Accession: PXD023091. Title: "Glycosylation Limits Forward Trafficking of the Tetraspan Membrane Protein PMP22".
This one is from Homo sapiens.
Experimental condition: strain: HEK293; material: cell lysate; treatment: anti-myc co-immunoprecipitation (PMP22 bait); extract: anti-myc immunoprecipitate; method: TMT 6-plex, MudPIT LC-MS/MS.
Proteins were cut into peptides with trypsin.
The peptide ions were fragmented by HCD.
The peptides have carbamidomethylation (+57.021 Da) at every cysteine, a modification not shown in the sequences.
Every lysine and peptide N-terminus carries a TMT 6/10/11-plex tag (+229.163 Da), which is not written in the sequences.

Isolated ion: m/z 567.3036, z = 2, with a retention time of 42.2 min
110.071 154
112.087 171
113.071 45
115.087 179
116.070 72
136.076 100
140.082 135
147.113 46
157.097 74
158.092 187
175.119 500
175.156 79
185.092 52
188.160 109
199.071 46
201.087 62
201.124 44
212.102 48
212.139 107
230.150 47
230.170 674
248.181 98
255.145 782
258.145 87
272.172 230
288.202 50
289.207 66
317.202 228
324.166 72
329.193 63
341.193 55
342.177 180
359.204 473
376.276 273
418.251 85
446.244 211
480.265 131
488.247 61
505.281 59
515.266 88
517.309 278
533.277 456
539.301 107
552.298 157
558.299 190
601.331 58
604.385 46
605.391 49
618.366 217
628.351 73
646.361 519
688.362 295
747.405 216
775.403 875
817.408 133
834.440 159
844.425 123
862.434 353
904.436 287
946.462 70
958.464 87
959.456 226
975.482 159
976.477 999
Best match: SESLESPR, near certain
Modifications: only the fixed ones | Formula: C44[13C]4H81N12[15N]O18 | Precursor error: -0.1 ppm | Explained intensity: 64% | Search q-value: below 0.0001 | Protein: Rho guanine nucleotide exchange factor 2 (ARHGEF2, Q92974) | Residues whose order the peaks leave open: none
Ions assigned:
112.087 immonium R-NH3
157.097 internal SP-CO
158.092 y(1)-NH3
175.119 y(1)
185.092 internal SP
201.124 internal SL
230.170 intact tag
255.145 y(2)-NH3
272.172 y(2)
289.207 a(1)
317.202 b(1)
341.193 y(3)-H2O
342.177 y(3)-NH3
359.204 y(3)
418.251 a(2)
446.244 b(2)
488.247 y(4)
505.281 a(3)
515.266 b(3)-H2O
533.277 b(3)
558.299 prec-H2O++
601.331 y(5)
618.366 a(4)
628.351 b(4)-H2O
646.361 b(4)
688.362 y(6)
747.405 a(5)
775.403 b(5)
817.408 y(7)
834.440 a(6)
844.425 b(6)-H2O
862.434 b(6)